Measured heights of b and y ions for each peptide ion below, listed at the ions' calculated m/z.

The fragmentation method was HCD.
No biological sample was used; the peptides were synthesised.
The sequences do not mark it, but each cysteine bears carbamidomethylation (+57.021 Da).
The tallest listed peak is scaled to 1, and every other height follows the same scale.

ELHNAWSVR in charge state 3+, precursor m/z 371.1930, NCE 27
175.1190 (0.17) = y1
181.1133 (0.03) = y3++
274.1874 (0.15) = y2
361.2194 (1.00) = y3
380.1928 (0.02) = b3
435.2225 (0.03) = y7++
494.2358 (0.03) = b4
565.2729 (0.04) = b5
618.3358 (0.01) = y5
732.3787 (0.02) = y6

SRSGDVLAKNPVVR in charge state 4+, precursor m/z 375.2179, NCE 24
175.1190 (0.10) = y1
235.6579 (0.12) = y4++
244.1404 (0.02) = b2
252.1141 (0.03) = b5++
274.1874 (0.63) = y2
292.6794 (0.01) = y5++
299.5274 (0.03) = y8+++
301.6483 (0.04) = b6++
356.7269 (0.20) = y6++
358.1903 (0.02) = b7++
373.2558 (0.07) = y3
388.1939 (0.04) = b4
392.2454 (0.45) = y7++
448.7874 (0.46) = y8++
457.7563 (0.07) = b9++
470.3085 (0.42) = y4
498.3217 (0.04) = y9++
503.2209 (1.00) = b5
514.7778 (0.38) = b10++
555.8351 (0.01) = y10++
563.3042 (0.06) = b11++
584.3458 (0.46) = y11++
584.3515 (0.46) = y5
602.2892 (0.53) = b6
712.4464 (0.07) = y6
715.3734 (0.05) = b7
783.4835 (0.03) = y7
786.4105 (0.10) = b8
914.5054 (0.05) = b9

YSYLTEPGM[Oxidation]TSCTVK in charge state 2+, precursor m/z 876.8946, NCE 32
147.1128 (0.04) = y1
246.1812 (0.01) = y2
251.1026 (0.15) = b2
347.2289 (0.01) = y3
414.1660 (0.15) = b3
498.7281 (0.12) = y9++
507.2596 (0.06) = y4
527.2500 (0.03) = b4
594.2916 (0.08) = y5
628.2977 (0.03) = b5
695.3392 (0.07) = y6
757.3403 (0.01) = b6
842.3746 (0.02) = y7
899.3961 (0.06) = y8
996.4489 (1.00) = y9
1125.4915 (0.12) = y10
1226.5392 (0.24) = y11
1339.6232 (0.04) = y12

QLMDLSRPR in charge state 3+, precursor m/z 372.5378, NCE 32
136.5895 (0.01) = y2++
175.1190 (0.17) = y1
214.6400 (0.02) = y3++
242.1499 (0.01) = b2
258.1561 (0.10) = y4++
272.1717 (0.22) = y2
314.6981 (1.00) = y5++
372.2116 (0.63) = y6++
422.7209 (0.01) = b7++
428.2728 (0.01) = y3
437.7318 (0.90) = y7++
494.2738 (0.11) = y8++
515.3049 (0.06) = y4
628.3889 (0.03) = y5
743.4158 (0.04) = y6